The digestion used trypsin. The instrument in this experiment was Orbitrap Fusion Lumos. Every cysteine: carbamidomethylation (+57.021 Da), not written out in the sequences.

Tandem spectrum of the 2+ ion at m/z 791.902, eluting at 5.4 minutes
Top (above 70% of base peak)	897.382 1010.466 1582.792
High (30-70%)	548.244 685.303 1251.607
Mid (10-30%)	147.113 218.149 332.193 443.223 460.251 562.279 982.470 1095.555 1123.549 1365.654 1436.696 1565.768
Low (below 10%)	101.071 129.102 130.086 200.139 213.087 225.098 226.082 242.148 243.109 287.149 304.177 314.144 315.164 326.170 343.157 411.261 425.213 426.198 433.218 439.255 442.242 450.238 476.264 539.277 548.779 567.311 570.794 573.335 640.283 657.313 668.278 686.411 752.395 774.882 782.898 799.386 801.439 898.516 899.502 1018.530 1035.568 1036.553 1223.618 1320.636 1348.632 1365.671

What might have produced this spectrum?
* FREDHPDLIQNAK [very strong]

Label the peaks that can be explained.
101.071	Imm-Q
129.102	y1-H2O
130.086	y1-NH3
147.113	y1
200.139	y2-H2O
213.087	internal PD
218.149	y2
242.148	internal IQ
243.109	internal QN
287.149	b2-NH3
304.177	b2
314.144	internal QNA
315.164	y3-NH3
326.170	internal PDL
332.193	y3
433.218	b3
439.255	internal PDLI
442.242	y4-H2O
443.223	y4-NH3
460.251	y4
548.244	b4
562.279	b9 2+
567.311	internal PDLIQ
573.335	y5
657.313	a5
668.278	b5-NH3
685.303	b5
686.411	y6
782.898	precursor-H2O 2+
801.439	y7
897.382	b7
982.470	a8
1010.466	b8
1018.530	y9-NH3
1095.555	a9
1123.549	b9
1223.618	a10
1251.607	b10
1348.632	b11-NH3
1365.654	b11
1436.696	b12
1582.792	precursor

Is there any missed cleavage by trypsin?
Yes, 1; the enzyme did not cut after R2.

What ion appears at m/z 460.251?
The ion at m/z 460.251 is y4, corresponding to the last 4 residues (QNAK), charge 1+.

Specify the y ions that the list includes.
y1, y2, y3, y4, y5, y6 and y7.

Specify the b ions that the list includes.
b2, b3, b4, b5, b7, b8, b9, b10, b11 and b12.